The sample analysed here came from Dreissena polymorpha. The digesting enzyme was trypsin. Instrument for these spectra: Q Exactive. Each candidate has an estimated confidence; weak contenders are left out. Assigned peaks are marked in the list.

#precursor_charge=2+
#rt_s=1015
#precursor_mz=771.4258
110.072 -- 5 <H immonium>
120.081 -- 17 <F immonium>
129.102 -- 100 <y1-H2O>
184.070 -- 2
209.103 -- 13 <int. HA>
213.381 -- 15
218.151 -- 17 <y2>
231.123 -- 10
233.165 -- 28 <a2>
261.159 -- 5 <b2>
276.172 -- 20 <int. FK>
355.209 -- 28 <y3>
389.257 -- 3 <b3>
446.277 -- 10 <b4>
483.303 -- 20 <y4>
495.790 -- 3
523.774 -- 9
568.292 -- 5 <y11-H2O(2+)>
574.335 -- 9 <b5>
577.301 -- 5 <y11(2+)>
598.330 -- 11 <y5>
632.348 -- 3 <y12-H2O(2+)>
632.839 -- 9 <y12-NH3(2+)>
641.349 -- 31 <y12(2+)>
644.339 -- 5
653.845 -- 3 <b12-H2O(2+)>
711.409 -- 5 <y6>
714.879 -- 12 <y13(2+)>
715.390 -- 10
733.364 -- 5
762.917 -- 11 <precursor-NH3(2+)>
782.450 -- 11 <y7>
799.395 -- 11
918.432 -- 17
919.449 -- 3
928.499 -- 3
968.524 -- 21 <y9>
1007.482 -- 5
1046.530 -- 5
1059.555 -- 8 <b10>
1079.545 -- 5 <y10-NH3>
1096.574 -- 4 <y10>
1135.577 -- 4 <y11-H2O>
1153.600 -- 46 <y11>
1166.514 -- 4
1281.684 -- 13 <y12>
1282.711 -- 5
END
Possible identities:
1. IFKGQGEALDKHAK | 0.99
Calculated mass: 1540.8362 Da | Precursor neutral mass: 1540.837 Da